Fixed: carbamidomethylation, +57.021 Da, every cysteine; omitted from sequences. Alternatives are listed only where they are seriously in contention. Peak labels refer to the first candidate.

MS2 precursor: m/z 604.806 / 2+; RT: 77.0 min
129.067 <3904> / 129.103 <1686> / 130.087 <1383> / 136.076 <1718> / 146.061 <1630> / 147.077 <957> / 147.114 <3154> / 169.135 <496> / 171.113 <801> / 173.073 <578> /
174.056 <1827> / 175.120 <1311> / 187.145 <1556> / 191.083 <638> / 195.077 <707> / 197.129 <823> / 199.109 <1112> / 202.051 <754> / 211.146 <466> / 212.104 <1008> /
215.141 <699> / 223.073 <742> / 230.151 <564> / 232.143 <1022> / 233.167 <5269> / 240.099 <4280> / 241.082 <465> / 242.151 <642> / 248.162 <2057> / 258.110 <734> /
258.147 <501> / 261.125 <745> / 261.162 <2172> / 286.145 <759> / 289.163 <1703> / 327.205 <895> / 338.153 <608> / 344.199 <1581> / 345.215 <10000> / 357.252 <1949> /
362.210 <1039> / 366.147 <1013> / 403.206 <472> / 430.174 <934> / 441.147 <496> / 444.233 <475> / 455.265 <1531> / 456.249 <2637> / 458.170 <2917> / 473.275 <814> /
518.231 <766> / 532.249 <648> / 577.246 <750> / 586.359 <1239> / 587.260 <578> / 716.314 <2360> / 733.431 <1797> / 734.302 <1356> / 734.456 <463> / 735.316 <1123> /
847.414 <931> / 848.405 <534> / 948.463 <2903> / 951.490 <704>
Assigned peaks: {"y1 +K": 147.114, "y2 +T": 248.162, "y3 +P": 345.215, "y4 +Q": 473.275, "y5 +L": 586.359, "y6 +F": 733.431, "b2 +EQ": 258.110, "y1-18": 129.103, "y1-17": 130.087, "y2-18": 230.151, "y3-18": 327.205, "y4-18": 455.265, "y4-17": 456.249, "b2-18": 240.099, "b2-17": 241.082, "b3-18": 458.170}
Hits:
  EQW(diox)FLQPTK: 0.90
Modified residues: dioxidation on W3 | Chemical formula: C56H81N13O17 | Bond coverage: 7 of 8 | Order not shown by the fragments: E1-Q2

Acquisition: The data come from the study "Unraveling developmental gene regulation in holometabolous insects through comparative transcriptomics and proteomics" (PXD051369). The analysed material came from Bombyx mori. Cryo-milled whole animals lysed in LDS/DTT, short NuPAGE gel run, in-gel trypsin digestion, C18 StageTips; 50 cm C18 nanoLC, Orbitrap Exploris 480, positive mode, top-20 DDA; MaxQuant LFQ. Conditions of this sample: material: whole animal; time: egg, freshly laid (white); stage: egg. The digesting enzyme was trypsin. Instrument = Orbitrap Exploris 480; fragmentation = HCD.